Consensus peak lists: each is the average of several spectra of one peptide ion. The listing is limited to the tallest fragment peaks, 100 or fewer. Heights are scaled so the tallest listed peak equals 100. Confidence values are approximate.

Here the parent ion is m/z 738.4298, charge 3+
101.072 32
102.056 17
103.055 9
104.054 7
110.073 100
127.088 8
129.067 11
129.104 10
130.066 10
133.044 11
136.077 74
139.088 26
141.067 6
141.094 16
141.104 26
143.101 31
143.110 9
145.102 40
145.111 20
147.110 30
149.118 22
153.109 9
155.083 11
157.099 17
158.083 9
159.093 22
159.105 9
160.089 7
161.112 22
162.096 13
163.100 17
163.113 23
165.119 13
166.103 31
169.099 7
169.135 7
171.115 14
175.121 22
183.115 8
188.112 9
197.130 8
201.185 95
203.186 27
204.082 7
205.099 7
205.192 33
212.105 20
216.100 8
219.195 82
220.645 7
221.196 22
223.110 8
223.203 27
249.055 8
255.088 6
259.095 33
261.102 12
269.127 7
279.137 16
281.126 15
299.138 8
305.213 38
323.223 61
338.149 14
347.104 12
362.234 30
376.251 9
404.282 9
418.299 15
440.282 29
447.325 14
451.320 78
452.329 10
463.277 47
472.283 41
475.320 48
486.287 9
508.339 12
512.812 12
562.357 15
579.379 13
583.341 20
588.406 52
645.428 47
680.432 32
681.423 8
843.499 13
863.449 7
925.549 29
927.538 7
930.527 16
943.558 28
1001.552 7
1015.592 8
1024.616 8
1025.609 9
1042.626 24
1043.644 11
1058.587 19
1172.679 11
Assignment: [iTRAQ8plex]-GILGPNSVLGASYTQK[iTRAQ8plex]
How sure: very strong
Modified residues: an iTRAQ 8-plex tag on the N-terminus and an iTRAQ 8-plex tag on K16
Chemical formula: C85[13C]14H165N25[15N]2O29
Intensity explained: 32%
Bonds covered: 13 of 15
Protein: Phospholipase A1 (pldA, P0A921)
Protein positions: 100-115
Taxon: Escherichia coli
Annotation: {"y1+": 451.320, "immonium Y": 136.077, "b3+": 588.406, "b2+": 475.320, "b4+": 645.428, "cleaved tag": 305.213, "immonium Q": 101.072, "y3+": 680.432, "b1+": 362.234, "b7-H2O+": 925.549, "b7+": 943.558, "b8+": 1042.626, "y7+": 1058.587, "y5+": 930.527, "y2-NH3+": 562.357, "int(PNS-H2O)": 281.126, "a2+": 447.325, "y2+": 579.379, "y4+": 843.499, "b8+ isotope": 1043.644, "y1+ isotope": 452.329, "b8-NH3+": 1025.609, "int(GAS)": 216.100, "b8-H2O+": 1024.616, "int(PNS)": 299.138, "y6+": 1001.552, "int(GPN)": 269.127}

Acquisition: Source organism: Escherichia coli. Fragmentation method: HCD.